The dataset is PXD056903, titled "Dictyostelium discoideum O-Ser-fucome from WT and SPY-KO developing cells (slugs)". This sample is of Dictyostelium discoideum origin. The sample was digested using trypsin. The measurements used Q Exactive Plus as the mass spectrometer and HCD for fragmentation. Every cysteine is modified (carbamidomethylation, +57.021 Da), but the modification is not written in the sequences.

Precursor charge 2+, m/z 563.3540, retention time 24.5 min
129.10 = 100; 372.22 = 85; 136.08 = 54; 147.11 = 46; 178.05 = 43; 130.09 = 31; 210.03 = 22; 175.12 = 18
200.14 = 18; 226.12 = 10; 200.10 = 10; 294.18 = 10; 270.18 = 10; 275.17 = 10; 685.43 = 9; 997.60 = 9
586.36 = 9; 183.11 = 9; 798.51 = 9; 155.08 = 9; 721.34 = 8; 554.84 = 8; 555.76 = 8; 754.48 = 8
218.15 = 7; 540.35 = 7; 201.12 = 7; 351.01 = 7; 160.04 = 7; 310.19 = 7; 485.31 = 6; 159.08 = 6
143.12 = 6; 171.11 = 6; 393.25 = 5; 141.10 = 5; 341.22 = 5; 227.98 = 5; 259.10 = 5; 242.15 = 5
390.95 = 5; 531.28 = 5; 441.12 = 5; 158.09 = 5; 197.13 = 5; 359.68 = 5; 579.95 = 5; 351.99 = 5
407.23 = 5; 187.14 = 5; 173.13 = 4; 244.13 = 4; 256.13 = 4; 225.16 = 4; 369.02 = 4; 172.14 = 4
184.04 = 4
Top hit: KAQLVTLPGAK
Probability correct: 99%
Modifications: none
Theoretical neutral mass: 1124.6917 Da
Precursor error: +1.5 ppm
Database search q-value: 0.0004
From protein: ATP synthase F(1) complex subunit delta, mitochondrial (atp5f1d, Q55F42)
Residues: 53-63
Measured neutral mass: 1124.693 Da
Order not shown by the fragments: none
Peak annotations: [(129.10, "y1-H2O"), (130.09, "y1-NH3"), (147.11, "y1"), (172.14, "a2"), (183.11, "b2-NH3"), (200.14, "b2"), (201.12, "y2-NH3"), (218.15, "y2"), (226.12, "int PGA"), (275.17, "y3"), (310.19, "b3-H2O"), (341.22, "int QLV"), (372.22, "y4"), (485.31, "y5"), (540.35, "b5"), (554.84, "precursor-NH3++"), (586.36, "y6"), (685.43, "y7"), (754.48, "b7"), (798.51, "y8"), (997.60, "y10")]